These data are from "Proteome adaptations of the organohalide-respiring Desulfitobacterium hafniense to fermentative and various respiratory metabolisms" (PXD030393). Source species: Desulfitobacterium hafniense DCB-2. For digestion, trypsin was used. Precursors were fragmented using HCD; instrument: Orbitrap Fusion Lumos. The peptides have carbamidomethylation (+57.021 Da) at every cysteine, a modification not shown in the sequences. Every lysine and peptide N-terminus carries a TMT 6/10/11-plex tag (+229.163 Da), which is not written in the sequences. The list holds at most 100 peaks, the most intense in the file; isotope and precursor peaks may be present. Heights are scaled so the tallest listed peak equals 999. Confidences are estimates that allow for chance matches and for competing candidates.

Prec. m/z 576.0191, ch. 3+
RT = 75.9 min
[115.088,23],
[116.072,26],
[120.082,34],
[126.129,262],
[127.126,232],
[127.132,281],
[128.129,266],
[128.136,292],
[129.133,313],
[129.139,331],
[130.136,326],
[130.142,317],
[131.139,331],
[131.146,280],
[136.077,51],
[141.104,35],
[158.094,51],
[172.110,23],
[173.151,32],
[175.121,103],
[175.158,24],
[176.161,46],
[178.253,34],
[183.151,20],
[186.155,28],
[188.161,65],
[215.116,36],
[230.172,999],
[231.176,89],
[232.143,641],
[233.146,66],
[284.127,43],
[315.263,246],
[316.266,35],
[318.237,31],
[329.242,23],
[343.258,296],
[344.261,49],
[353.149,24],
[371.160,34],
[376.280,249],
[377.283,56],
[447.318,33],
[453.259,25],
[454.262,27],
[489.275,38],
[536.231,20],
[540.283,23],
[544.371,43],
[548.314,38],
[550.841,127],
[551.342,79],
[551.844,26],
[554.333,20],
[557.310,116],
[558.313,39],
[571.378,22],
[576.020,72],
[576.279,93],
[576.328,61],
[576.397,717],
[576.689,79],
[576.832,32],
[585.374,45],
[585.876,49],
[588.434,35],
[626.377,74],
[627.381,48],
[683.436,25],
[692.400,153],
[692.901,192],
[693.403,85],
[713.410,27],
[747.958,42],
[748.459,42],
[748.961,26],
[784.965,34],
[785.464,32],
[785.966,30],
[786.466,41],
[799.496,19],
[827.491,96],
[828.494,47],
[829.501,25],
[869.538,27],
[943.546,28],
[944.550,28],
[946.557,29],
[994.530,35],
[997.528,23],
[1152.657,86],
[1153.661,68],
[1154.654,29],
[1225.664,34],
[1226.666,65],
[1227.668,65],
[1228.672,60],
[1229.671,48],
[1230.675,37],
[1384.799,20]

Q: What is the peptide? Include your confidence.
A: IPADSVKPLDGR
Assignment confidence: 0.99

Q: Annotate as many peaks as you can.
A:
- y(1), 175.121
- y(2), 232.143
- y(5), 557.310
- y(8) 2+, 550.841
- y(11) 2+, 692.400
- b(1), 343.258
- b(4), 626.377
- b(5), 713.410
- b(7) 2+, 585.374
- b(10) 2+, 747.958
- y(1)-NH3, 158.094
- y(2)-NH3, 215.116
- y(5)-NH3, 540.283
- a(1), 315.263
- precursor 3+, 576.020
- int PAD, 284.127
- int PADS, 371.160
- int SVK, 544.371
- int KPLD, 683.436
- int PADSVK, 827.491
- whole tag, 230.172
- reporter ion, 126.129
- reporter ion, 127.126
- reporter ion, 127.132
- reporter ion, 128.129
- reporter ion, 128.136
- reporter ion, 129.133
- reporter ion, 129.139
- reporter ion, 130.136
- reporter ion, 130.142
- reporter ion, 131.139
- reporter ion, 131.146
- whole tag iso1, 231.176
- y(2) iso1, 233.146
- a(1) iso1, 316.266
- b(1) iso1, 344.261
- y(8) 2+ iso1, 551.342
- y(8) 2+ iso2, 551.844
- y(5) iso1, 558.313
- b(7) 2+ iso1, 585.876
- b(4) iso1, 627.381
- y(11) 2+ iso1, 692.901
- y(11) 2+ iso2, 693.403
- b(10) 2+ iso1, 748.459
- b(10) 2+ iso2, 748.961
- int PADSVK iso1, 828.494
- int PADSVK iso2, 829.501

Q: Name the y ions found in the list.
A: y1, y2, y5, y8 and y11.

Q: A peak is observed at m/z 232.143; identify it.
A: Identity of m/z 232.143: y(2) - the last 2 residues (GR), charge 1+.

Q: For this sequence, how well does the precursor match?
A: Theoretical m/z 576.0136; mass error +9.5 ppm.

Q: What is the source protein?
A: Filamentation induced by cAMP protein Fic (Dhaf_0086, B8FY50), residues 41 to 52.